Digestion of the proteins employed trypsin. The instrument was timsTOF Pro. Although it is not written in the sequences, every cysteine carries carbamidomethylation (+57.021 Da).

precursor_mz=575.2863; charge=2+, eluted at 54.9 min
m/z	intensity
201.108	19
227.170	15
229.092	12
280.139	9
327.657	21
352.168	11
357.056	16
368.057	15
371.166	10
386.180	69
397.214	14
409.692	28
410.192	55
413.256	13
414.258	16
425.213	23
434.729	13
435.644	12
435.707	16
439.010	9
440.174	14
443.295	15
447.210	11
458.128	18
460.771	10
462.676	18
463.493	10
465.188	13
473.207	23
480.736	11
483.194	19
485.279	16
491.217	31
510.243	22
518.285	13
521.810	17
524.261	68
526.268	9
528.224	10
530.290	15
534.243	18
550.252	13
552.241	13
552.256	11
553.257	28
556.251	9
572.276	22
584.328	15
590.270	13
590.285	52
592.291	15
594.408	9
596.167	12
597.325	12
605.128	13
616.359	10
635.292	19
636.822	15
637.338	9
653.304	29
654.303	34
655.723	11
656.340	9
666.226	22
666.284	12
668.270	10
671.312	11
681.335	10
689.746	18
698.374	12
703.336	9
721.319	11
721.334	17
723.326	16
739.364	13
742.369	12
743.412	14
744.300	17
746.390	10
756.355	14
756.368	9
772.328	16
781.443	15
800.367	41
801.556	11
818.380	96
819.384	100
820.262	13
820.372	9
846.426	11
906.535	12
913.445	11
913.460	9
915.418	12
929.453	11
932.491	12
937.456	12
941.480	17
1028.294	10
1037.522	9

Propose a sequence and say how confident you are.
AFLPMVSHTF
Confidence in the match: almost certain, 99%

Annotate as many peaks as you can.
| m/z | ion |
|---|---|
| 352.168 | y6-H2O++ |
| 386.180 | y3-H2O+ |
| 409.692 | y7++ |
| 425.213 | VSHT internal |
| 473.207 | y4-H2O+ |
| 491.217 | y4+ |
| 552.256 | PMVSH internal |
| 572.276 | y5-H2O+ |
| 590.285 | y5+ |
| 653.304 | PMVSHT internal |
| 703.336 | y6-H2O+ |
| 721.334 | y6+ |
| 746.390 | b7+ |
| 800.367 | y7-H2O+ |
| 818.380 | y7+ |
| 819.384 | y7+ M+1 |
| 913.460 | y8-H2O+ |